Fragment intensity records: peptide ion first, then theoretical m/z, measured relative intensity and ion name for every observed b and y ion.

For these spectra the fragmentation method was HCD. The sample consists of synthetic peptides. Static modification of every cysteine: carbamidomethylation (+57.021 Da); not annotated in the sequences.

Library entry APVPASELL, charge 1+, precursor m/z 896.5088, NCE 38
[132.102:3] y1
[169.097:100] b2
[245.186:17] y2
[268.166:15] b3
[365.218:9] b4
[436.255:3] b5
[461.261:1] y4
[523.287:1] b6
[629.350:16] y6
[652.330:2] b7

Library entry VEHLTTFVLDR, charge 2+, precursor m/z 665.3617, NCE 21
[175.119:6] y1
[229.118:3] b2
[290.146:3] y2
[366.177:23] b3
[403.230:4] y3
[479.261:19] b4
[502.298:3] y4
[551.306:100] y9^2
[578.306:1] b10^2
[580.309:7] b5
[615.828:10] y10^2
[649.367:8] y5
[681.357:4] b6
[750.414:11] y6
[828.425:1] b7
[851.462:35] y7
[927.493:3] b8
[964.546:21] y8
[1040.578:1] b9
[1101.605:5] y9
[1155.604:4] b10

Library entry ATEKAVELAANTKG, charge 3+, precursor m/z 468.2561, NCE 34
[173.092:28] b2
[204.134:65] y2
[210.116:1] y4^2
[245.635:3] y5^2
[281.153:6] y6^2
[300.671:2] b6^2
[302.135:4] b3
[305.182:48] y3
[337.695:3] y7^2
[365.193:8] b7^2
[419.225:58] y4
[421.735:2] b8^2
[430.230:21] b4
[457.253:1] b9^2
[490.262:100] y5
[501.267:41] b5
[551.317:4] y11^2
[561.299:91] y6
[600.335:37] b6
[615.838:2] y12^2
[666.362:3] y13^2
[674.383:24] y7
[729.378:67] b7
[803.426:8] y8
[842.462:16] b8
[902.494:4] y9
[913.499:1] b9
[973.531:5] y10
[1101.626:1] y11

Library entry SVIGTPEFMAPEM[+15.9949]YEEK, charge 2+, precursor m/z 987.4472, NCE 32
[187.108:42] b2
[300.192:14] b3
[357.213:11] b4
[458.261:9] b5
[568.261:10] y4
[715.297:14] y5
[758.820:12] y12^2
[941.392:100] y7
[1012.429:43] y8
[1143.470:23] y9
[1290.538:21] y10
[1419.581:8] y11
[1516.633:61] y12

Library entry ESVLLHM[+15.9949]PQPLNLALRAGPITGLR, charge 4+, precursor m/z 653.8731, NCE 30
[175.119:6] y1
[217.082:46] b2
[316.150:19] b3
[413.710:3] b7^2
[429.234:4] b4
[521.323:9] y15^3
[526.266:4] b9^2
[562.849:10] y11^2
[574.792:3] b10^2
[610.342:9] b16^3
[619.391:9] y12^2
[645.372:8] y18^3
[676.412:39] y13^2
[679.377:3] b6
[691.058:15] y19^3
[723.073:3] b20^3
[728.753:7] y20^3
[732.954:6] y14^2
[766.447:15] y21^3
[781.480:100] y15^2
[799.470:22] y22^3
[826.413:6] b7
[894.036:33] y17^2
[923.466:3] b8
[967.554:7] y18^2
[1051.524:5] b9

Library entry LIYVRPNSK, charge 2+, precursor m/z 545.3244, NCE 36
[147.113:4] y1
[227.175:11] b2
[234.145:4] y2
[390.239:1] b3
[432.240:10] y7^2
[445.241:8] y4
[488.782:7] y8^2
[601.342:9] y5
[645.408:1] b5
[700.410:19] y6
[863.473:100] y7
[976.557:13] y8

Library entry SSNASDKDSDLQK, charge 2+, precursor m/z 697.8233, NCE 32
[147.113:100] y1
[175.071:26] b2
[289.114:82] b3
[360.151:30] b4
[388.255:64] y3
[553.770:35] y10^2
[590.314:22] y5
[610.791:64] y11^2
[654.307:29] y12^2
[705.341:33] y6
[833.436:21] y7
[948.463:32] y8
[1007.391:83] b10
[1035.495:97] y9
[1106.532:19] y10
[1120.475:31] b11
[1248.534:28] b12

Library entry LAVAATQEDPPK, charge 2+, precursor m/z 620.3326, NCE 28
[147.113:30] y1
[185.128:78] b2
[284.197:40] b3
[341.218:100] y3
[355.234:16] b4
[528.272:28] y10^2
[585.288:16] y5
[713.346:25] y6
[814.394:38] y7
[885.431:56] y8
[956.468:89] y9
[1055.537:35] y10

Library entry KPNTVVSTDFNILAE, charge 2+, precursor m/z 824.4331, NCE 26
[148.060:16] y1
[219.098:27] y2
[226.155:2] b2
[332.182:29] y3
[340.198:1] b3
[414.235:2] b8^2
[441.246:3] b4
[445.266:4] y4
[471.748:3] b9^2
[540.314:10] b5
[545.282:10] b10^2
[559.309:2] y5
[602.304:89] b11^2
[639.382:26] b6
[658.846:100] b12^2
[706.377:8] y6
[715.388:24] b13^2
[726.414:4] b7
[750.906:13] b14^2
[827.462:6] b8
[942.489:13] b9
[1009.484:2] y9
[1089.557:12] b10
[1203.600:50] b11
[1316.684:45] b12
[1429.769:10] b13

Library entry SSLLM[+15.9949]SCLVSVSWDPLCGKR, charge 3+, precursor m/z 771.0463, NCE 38
[175.071:3] b2
[175.119:26] y1
[288.155:8] b3
[360.235:6] y3
[365.705:12] y6^2
[401.239:2] b4
[520.266:9] y4
[548.275:2] b5
[633.350:5] y5
[730.403:100] y6
[845.430:14] y7
[1031.509:9] y8
[1118.541:23] y9
[1217.609:5] y10
[1304.642:16] y11
[1403.710:7] y12

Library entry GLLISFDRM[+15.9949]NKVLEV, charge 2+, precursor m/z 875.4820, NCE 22
[284.197:18] b3
[397.281:9] b4
[646.345:17] b11^2
[695.879:77] b12^2
[733.887:8] y12^2
[746.408:7] b7
[752.421:72] b13^2
[790.429:8] y13^2
[816.943:100] b14^2
[1004.556:10] y8
[1163.588:6] b10
[1353.683:5] y11

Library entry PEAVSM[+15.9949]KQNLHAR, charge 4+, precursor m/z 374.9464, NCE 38
[175.119:64] y1
[192.111:29] y3^2
[227.103:73] b2
[246.156:93] y2
[248.653:6] y4^2
[298.140:66] b3
[383.215:100] y3
[397.208:13] b4
[433.751:28] y7^2
[496.299:30] y4
[550.785:7] y9^2
[610.342:73] y5
[738.401:72] y6
[866.495:21] y7

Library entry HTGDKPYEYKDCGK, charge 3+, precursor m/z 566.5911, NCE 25
[147.113:6] y1
[204.134:3] y2
[239.114:36] b2
[318.659:5] b6^2
[364.165:38] y3
[385.679:15] y6^2
[400.190:8] b7^2
[411.162:13] b4
[464.712:12] b8^2
[479.192:10] y4
[539.257:10] b5
[546.243:11] b9^2
[580.258:19] y9^2
[607.287:9] y5
[610.291:10] b10^2
[644.306:34] y10^2
[667.804:38] b11^2
[730.330:79] y12^2
[747.820:3] b12^2
[770.350:21] y6
[776.330:12] b13^2
[780.854:100] y13^2
[899.393:8] y7
[1062.456:6] y8
[1159.509:7] y9